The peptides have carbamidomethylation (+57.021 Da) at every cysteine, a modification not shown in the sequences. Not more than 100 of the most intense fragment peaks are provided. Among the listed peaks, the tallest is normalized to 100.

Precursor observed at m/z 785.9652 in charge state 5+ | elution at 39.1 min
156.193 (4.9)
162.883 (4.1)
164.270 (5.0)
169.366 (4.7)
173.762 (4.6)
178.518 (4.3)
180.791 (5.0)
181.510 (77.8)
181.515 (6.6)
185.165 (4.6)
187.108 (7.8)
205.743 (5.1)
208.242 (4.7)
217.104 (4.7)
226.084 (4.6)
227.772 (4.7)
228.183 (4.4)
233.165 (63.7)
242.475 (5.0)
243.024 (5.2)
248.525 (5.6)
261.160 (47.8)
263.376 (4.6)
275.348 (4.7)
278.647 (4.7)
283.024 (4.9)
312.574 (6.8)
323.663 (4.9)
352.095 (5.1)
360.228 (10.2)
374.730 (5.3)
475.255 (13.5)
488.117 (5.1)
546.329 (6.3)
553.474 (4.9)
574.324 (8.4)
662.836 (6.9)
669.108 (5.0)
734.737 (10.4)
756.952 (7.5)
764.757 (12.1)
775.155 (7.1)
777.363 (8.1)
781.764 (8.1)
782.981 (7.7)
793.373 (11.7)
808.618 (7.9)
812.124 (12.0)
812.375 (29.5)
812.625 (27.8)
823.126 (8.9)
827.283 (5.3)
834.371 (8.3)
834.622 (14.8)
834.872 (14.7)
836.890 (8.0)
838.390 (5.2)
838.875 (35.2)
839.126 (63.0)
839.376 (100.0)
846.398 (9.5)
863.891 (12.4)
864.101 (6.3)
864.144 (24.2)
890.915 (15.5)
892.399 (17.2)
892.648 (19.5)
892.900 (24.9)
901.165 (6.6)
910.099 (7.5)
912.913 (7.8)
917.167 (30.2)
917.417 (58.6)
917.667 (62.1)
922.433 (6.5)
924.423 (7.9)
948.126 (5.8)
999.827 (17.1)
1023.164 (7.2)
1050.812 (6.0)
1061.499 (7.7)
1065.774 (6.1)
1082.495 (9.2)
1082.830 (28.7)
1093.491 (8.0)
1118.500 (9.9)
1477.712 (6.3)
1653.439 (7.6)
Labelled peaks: 261.160 is b2 +FL | 360.228 is b3 +V | 475.255 is b4 +D | 574.324 is b5 +V | 1061.499 is b9 | 233.165 is a2 | 546.329 is a5
ID: FLVDVPNM[+15.9949]EEVVRENIAYHM[+15.9949]AYAHQCVSEASER
Conf.: tentative, 60%
Neutral mass: 3924.790 Da

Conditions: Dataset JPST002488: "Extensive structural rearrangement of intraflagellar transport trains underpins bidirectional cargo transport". The sample was sourced from Chlamydomonas reinhardtii. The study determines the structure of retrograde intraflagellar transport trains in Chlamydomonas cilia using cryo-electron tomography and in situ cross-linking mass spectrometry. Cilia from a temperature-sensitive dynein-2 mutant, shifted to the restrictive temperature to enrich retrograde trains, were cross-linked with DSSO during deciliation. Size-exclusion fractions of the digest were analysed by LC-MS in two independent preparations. The sample: strain: CC-4422 (dhc1b-3, mt+); genotype: dhc1b-3 temperature-sensitive dynein-2 heavy chain mutant; material: cilia; treatment: 34 °C for 10 hours, in situ DSSO cross-linking; medium: Tris-acetate-phosphate (TAP); extract: DSSO cross-linked peptides, size exclusion chromatography fraction; fraction: SEC A4. enzyme=trypsin. The peptides were measured on Orbitrap Eclipse.